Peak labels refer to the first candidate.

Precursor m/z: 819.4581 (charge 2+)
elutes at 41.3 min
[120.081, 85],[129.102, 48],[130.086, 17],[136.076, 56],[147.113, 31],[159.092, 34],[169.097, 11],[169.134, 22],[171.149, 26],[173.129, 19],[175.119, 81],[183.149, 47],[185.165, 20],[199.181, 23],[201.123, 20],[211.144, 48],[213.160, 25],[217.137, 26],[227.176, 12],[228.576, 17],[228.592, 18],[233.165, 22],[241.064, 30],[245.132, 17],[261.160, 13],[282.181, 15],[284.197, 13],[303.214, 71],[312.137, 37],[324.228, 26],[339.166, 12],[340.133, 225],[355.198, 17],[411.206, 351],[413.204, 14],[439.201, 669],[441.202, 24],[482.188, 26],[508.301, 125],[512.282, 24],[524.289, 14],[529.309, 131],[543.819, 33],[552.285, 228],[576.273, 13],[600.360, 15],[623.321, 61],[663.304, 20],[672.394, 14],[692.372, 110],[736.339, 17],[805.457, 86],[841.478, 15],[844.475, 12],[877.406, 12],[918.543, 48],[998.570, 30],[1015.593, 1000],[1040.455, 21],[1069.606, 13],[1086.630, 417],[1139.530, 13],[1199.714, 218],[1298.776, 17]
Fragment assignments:
136.076 immonium Y
169.097 int(AP)
175.119 y1
183.149 int(PL-CO)
185.165 int(VL-CO)
199.181 int(LL-CO)
211.144 int(PL)
213.160 int(VL)
227.176 int(LL)
241.064 b2
282.181 int(LAP)
284.197 int(VLA)
303.214 y2
312.137 a3
324.228 int(PLL)
340.133 b3
355.198 int(PEK)
411.206 a4
439.201 b4
508.301 y8^2
512.282 y4-NH3
524.289 a5
529.309 y4
543.819 y9^2
552.285 b5
600.360 y10^2
623.321 b6
692.372 y5
805.457 y6
918.543 y7
998.570 y8-NH3
1015.593 y8
1069.606 y9-NH3
1086.630 y9
1199.714 y10
1298.776 y11
Putative IDs:
1. C(+39.99)PVVLAPLLYPEKR (likely, 75%)
Measured neutral mass: 1636.902 Da

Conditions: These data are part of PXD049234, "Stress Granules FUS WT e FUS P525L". Biological source: Homo sapiens. Experimental condition: material: stress granule immunoprecipitate; genotype: FUS P525L; treatment: anti-GFP pull-down (GFP-G3BP1); stress: sodium arsenite 0.5 mM. Peptides were produced with trypsin as the protease. These are HCD spectra acquired on Orbitrap Exploris 480.